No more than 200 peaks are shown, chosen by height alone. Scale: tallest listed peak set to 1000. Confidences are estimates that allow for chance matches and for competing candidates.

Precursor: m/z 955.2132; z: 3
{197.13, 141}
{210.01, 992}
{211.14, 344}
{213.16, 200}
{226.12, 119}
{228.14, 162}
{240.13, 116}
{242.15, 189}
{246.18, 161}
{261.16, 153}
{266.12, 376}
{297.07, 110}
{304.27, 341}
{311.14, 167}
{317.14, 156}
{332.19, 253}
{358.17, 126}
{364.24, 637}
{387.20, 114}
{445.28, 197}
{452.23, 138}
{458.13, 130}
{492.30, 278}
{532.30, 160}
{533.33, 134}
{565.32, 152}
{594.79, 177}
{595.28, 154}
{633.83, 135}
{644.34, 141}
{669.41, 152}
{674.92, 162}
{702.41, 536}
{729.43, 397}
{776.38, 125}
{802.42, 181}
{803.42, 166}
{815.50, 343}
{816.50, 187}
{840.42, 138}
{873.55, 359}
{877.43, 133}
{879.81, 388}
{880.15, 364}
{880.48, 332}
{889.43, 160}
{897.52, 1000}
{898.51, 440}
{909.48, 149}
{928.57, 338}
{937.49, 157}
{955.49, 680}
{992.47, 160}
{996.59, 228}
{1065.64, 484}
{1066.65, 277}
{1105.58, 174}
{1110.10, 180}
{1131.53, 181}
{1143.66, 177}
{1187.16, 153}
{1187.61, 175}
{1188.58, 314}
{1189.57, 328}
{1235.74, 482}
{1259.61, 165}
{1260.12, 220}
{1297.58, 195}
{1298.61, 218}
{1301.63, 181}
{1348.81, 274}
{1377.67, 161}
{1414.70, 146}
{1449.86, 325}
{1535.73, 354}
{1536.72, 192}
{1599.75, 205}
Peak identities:
m/z 246.18: y2
m/z 532.30: y5
m/z 702.41: y7
m/z 815.50: y8
m/z 928.57: y9
m/z 1065.64: y10
m/z 533.33: y10^2
m/z 1235.74: y12
m/z 1348.81: y13
m/z 674.92: y13^2
m/z 1449.86: y14
m/z 879.81: y24^3
m/z 364.24: b3
m/z 492.30: b4
m/z 1131.53: b9
m/z 1188.58: b10
m/z 594.79: b10^2
m/z 1301.63: b11
m/z 1110.10: b20^2
m/z 880.15: y24^3 13C
m/z 880.48: y24^3 13C2
m/z 1066.65: y10 13C
m/z 1189.57: b10 13C
Peptide: LIHQFDYDVGLLTLGIHLLGIQSAVK, 98%
PTMs: none
Chemical formula: C134H215N33O36
Mass error: +5.9 ppm
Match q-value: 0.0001
Precursor neutral mass: 2862.618 Da
Order taken from the database: F5-V9, G15-I16, Q22-A24, V25-K26

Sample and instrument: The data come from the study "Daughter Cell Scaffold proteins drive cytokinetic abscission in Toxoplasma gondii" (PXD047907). The sample under study is from Toxoplasma gondii GT1. Sample conditions: material: tachyzoites. Peptides were produced with trypsin as the protease. Mass spectrometer: Q Exactive.